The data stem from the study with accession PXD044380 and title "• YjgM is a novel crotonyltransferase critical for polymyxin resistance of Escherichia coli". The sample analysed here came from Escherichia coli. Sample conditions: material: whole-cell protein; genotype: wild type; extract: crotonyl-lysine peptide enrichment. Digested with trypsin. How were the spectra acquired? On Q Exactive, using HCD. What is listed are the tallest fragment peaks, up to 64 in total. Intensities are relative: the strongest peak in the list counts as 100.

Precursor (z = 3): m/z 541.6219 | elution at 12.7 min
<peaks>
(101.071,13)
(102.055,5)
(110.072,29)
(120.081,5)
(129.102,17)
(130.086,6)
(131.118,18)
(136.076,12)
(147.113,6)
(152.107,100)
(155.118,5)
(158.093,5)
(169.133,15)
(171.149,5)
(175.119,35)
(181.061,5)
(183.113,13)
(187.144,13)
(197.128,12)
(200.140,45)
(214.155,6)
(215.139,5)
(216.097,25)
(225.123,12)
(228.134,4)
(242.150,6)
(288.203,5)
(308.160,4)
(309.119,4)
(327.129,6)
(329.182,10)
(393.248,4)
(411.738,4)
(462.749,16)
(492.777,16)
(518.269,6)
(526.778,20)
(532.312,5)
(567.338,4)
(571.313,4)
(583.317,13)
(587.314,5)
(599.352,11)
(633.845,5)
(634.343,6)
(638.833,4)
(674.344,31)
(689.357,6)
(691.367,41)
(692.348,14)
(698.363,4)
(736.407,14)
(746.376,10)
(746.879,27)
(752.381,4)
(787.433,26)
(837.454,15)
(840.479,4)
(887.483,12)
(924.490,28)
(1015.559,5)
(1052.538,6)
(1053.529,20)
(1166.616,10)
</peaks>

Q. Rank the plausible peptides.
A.
1. NLETLSQTHK(cr)VER (98%)

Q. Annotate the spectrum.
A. 200.140: a2, 175.119: y1, 110.072: imm. H, 526.778: y8++, 837.454: y6, 736.407: y5, 583.317: y9++, 101.071: imm. Q, 599.352: y4, 329.182: a3, 518.269: y8-NH3++, 634.343: y10++ isotope, 689.357: y11-H2O++, 1052.538: y8, 102.055: imm. E, 633.845: y10++, 158.093: y1-NH3, 571.313: b5, 698.363: y11++, 228.134: b2

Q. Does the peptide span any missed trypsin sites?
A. Missed cleavages: none.

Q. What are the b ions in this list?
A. b2 and b5.